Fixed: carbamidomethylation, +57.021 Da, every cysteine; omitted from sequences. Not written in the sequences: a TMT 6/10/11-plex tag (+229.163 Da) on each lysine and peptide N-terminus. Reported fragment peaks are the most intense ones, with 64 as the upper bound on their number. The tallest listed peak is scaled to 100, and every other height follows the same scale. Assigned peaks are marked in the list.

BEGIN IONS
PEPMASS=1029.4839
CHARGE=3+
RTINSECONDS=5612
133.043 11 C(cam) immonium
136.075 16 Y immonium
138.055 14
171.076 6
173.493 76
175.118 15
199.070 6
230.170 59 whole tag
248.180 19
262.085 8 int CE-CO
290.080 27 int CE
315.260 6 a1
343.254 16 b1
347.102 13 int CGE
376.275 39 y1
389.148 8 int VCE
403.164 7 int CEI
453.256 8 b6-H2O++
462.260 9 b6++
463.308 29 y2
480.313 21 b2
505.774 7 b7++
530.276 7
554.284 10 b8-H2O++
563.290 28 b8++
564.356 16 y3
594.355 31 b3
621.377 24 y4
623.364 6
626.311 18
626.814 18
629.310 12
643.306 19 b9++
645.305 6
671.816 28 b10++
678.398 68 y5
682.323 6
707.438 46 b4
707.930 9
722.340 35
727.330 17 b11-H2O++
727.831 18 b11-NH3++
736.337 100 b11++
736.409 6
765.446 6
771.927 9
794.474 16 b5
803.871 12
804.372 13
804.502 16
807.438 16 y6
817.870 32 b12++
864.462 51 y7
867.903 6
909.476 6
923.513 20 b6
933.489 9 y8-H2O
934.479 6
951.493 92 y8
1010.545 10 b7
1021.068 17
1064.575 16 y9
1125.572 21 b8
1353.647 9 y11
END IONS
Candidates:
* IHNLSESDCGEYVCEISGEGGTSK (confidence 99%)
PTMs: only the fixed ones
Error: -2.4 ppm
Backbone bonds with an ion: 22 of 23

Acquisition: Material from Sus scrofa domesticus was analysed. Experimental condition: strain: Large White; material: myocardial tissue. Protein digestion was performed with trypsin. Instrument used: Orbitrap Fusion. Fragmentation used: HCD.